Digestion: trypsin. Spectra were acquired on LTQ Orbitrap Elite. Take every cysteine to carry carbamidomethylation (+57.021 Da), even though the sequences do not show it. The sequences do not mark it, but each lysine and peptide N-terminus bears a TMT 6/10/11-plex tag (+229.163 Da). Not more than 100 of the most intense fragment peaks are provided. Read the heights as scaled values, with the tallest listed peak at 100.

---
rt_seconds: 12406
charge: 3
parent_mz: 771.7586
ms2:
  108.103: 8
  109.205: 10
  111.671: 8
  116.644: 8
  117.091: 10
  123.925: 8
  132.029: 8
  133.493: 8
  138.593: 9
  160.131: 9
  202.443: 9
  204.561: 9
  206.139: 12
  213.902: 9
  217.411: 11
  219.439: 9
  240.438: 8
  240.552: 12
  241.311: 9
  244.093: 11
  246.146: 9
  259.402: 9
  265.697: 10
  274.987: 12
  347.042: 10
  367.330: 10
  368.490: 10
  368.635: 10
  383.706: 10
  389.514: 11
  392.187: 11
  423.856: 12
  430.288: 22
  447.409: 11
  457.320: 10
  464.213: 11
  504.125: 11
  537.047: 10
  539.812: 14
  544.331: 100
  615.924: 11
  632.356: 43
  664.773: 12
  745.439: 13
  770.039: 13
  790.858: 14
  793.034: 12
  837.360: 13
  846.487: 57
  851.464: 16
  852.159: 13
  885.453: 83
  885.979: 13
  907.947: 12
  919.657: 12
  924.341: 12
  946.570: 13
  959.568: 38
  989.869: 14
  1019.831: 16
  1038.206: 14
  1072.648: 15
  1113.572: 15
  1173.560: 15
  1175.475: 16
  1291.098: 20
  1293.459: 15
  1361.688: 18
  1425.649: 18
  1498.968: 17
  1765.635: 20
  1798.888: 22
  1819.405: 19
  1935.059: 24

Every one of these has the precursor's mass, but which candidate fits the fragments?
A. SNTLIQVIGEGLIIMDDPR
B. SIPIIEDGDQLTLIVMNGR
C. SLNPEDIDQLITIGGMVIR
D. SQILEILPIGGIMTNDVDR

The peptide is SLNPEDIDQLITIGGMVIR (C). Count of matched b and y ions: 0 for A, 1 for B, 9 for C and 0 for D.

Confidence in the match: confident
Fragment ions: b3 at 544.331; b6 at 885.453; y8 at 846.487; y6 at 632.356; y9 at 959.568; b2 at 430.288; b8 at 1113.572; y10 at 1072.648; y7 at 745.439